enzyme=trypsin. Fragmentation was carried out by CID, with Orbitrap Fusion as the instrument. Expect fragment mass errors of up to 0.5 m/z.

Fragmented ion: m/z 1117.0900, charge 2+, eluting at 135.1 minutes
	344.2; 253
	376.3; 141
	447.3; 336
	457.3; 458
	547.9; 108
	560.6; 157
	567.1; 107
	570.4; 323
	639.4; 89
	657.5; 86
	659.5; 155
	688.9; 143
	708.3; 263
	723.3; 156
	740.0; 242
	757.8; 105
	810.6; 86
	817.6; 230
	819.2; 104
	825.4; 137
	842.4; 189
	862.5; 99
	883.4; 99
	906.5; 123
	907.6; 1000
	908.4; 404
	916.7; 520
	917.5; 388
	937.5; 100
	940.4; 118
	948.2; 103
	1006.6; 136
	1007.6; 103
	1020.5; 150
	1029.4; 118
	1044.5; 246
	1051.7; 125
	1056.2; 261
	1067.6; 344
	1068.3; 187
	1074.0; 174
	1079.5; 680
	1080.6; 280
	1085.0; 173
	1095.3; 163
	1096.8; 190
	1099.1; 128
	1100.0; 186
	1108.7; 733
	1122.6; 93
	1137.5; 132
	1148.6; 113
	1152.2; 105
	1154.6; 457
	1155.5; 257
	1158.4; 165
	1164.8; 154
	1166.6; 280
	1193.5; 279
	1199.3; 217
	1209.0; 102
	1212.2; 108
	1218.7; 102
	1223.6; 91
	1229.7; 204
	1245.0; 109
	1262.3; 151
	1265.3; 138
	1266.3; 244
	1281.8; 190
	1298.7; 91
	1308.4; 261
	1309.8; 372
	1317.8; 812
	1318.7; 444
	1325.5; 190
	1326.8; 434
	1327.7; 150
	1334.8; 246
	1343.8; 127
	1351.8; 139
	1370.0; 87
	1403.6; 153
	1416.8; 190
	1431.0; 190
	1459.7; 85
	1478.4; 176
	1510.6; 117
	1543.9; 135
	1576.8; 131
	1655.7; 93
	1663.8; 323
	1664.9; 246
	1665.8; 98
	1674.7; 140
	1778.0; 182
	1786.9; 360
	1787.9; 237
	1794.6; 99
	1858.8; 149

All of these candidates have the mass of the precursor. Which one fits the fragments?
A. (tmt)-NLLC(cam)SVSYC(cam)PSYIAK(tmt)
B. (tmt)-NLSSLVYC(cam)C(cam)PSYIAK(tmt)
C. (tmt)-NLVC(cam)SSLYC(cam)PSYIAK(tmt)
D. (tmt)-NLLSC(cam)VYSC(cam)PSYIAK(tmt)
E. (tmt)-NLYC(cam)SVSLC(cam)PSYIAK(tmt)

D, i.e. (tmt)-NLLSC(cam)VYSC(cam)PSYIAK(tmt).

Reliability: 0.99
Fragment assignments:
344.2 b1
376.3 y1
447.3 y2
457.3 b2
570.4 b3
639.4 b4-18
657.5 b4
659.5 y9^2
810.6 y5
817.6 b5
907.6 y6
908.4 y6 isotope
916.7 b6
917.5 b6 isotope
1067.6 y7
1079.5 b7
1080.6 b7 isotope
1148.6 b8-18
1154.6 y8
1155.5 y8 isotope
1166.6 b8
1317.8 y9
1318.7 y9 isotope
1326.8 b9
1327.7 b9 isotope
1416.8 y10
1510.6 b11
1576.8 y11
1663.8 y12
1664.9 y12 isotope
1786.9 b13
1787.9 b13 isotope